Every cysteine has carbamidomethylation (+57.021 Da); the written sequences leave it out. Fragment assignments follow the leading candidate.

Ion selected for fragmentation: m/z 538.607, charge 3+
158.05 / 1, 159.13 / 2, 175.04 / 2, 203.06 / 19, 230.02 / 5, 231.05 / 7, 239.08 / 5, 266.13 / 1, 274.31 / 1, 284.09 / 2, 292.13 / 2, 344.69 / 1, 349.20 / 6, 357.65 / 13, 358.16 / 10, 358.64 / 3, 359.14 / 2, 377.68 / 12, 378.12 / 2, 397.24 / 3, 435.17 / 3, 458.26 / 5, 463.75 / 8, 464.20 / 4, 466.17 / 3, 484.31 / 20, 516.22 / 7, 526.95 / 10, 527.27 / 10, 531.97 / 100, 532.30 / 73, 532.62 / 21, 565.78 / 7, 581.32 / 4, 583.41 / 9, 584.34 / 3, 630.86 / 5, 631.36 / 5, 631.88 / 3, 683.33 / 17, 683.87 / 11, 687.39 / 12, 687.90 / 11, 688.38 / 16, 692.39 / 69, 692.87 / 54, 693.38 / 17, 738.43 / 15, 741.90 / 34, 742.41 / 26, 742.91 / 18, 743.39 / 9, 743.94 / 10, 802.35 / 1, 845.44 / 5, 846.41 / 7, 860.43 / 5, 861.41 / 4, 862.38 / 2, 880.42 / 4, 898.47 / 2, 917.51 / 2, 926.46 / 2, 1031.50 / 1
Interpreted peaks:
692.39 → y13++
741.90 → y14++
532.62 → prec-H2O+++
484.31 → y4+
203.06 → a2+
683.33 → y13-H2O++
688.38 → b6+
377.68 → y7++
583.41 → y5+
463.75 → y9++
231.05 → b2+
516.22 → b10++
565.78 → b11++
349.20 → y6++
860.43 → b8+
861.41 → b8+ isotope
397.24 → y3+
584.34 → y5+ isotope
435.17 → y8++
926.46 → y9+
917.51 → b9+
1031.50 → b10+
Candidate: MVSRVDGN[Deamidated]GNVSIHK (confidence 0.98)
Modifications: deamidation on N8
Chemical formula: C66H112N22O23S
Explained intensity: 37%
Cleavages seen: 9 of 14
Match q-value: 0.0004

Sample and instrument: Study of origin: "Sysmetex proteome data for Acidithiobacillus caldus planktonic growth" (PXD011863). Organism(s): Acidithiobacillus caldus. Cells pelleted, proteins acetone-precipitated, urea/thiourea dissolved, reduced, alkylated, digested with LysC and trypsin, STAGE-tip cleanup; nanoUPLC HSS T3 C18, 180 min gradient, LTQ Orbitrap Elite positive mode, CID ion-trap MS/MS. Conditions of this sample: material: planktonic cells. Enzymatic digestion was performed using trypsin. Instrument: LTQ Orbitrap Elite. MS2 resolution: low (0.5 m/z tolerance).